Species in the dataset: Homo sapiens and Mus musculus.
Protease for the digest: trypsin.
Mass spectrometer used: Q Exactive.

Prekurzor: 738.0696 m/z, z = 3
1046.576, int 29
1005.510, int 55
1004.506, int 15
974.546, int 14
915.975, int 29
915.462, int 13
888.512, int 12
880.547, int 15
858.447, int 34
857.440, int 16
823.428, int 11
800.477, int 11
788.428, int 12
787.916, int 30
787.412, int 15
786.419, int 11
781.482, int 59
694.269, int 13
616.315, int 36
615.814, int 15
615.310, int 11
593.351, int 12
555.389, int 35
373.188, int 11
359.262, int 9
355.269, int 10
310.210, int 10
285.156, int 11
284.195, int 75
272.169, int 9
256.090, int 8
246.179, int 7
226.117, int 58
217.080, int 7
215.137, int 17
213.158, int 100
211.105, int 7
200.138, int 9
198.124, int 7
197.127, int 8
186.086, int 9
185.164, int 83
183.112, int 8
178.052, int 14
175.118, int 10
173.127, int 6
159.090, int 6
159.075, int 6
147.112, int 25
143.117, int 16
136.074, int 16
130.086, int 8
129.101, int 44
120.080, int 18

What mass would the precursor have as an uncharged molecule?
2211.187 Da, from (m/z − 1.00728) × 3.

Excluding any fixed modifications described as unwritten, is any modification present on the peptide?
The answer is no.

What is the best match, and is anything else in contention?
VLAVNAAGESDPAHVPEPVLVK, 99%

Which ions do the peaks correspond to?
y1-H2O+	129.101
y1-NH3+	130.086
y1+	147.112
a2+	185.164
int NA	186.086
int VP	197.127
b2+	213.158
int ES	217.080
y2+	246.179
b3+	284.195
int AVN	285.156
int PVL	310.210
y3+	359.262
y5+	555.389
y11++	593.351
y7+	781.482
y15++	787.412
y17++	858.447
y8+	880.547
y18++	915.462

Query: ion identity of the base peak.
Assignment for m/z 213.158: b2+, i.e. the first 2 residues (VL), charge 1+.

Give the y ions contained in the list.
y1, y2, y3, y5, y7, y8, y11, y15, y17 and y18.